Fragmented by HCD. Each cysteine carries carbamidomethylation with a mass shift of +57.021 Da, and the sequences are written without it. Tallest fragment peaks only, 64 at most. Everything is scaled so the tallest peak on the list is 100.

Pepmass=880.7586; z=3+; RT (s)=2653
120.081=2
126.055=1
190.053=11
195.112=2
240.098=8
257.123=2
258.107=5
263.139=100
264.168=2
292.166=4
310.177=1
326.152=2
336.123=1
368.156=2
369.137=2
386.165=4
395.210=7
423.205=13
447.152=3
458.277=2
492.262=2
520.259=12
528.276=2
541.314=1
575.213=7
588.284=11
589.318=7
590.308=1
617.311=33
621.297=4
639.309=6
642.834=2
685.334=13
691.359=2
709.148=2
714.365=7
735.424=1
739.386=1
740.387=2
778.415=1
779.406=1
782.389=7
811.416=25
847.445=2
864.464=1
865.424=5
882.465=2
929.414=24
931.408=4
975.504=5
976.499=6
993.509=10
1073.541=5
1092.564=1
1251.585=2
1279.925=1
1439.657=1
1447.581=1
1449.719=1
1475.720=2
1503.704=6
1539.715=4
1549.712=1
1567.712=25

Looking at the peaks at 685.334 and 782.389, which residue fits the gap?
Spacing 97.055 -> proline (P), residue mass 97.053.

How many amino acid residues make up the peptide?
Peptide length = 23 residues.

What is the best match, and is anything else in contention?
[+42.0106]-M[+15.9949]EQQPTRPPQTSQPPPPPPPMPF
Match probability: 0.99

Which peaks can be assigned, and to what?
- 120.081: imm(F)
- 190.053: b1
- 195.112: int(PP)
- 240.098: int(EQ-H2O)
- 257.123: int(QQ)
- 258.107: int(EQ)
- 263.139: y2
- 292.166: int(PPP)
- 326.152: int(PPM)
- 368.156: int(EQQ-H2O)
- 386.165: int(EQQ)
- 423.205: int(PPPM)
- 447.152: b3
- 520.259: int(PPPPM)
- 575.213: b4
- 588.284: y5
- 617.311: int(PPPPPM)
- 639.309: int(PPQTSQ)
- 685.334: y6
- 782.389: y7
- 929.414: b7
- 976.499: y9
- 1073.541: y10
- 1251.585: b10
- 1439.657: b12
- 1539.715: a13
- 1549.712: b13-H2O
- 1567.712: b13

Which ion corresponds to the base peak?
m/z 263.139, ion y2, the last 2 residues (PF), charge 1+.

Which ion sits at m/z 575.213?
m/z 575.213 corresponds to b4, i.e. the first 4 residues (MEQQ), charge 1+.

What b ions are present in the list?
b1, b3, b4, b7, b10, b12 and b13.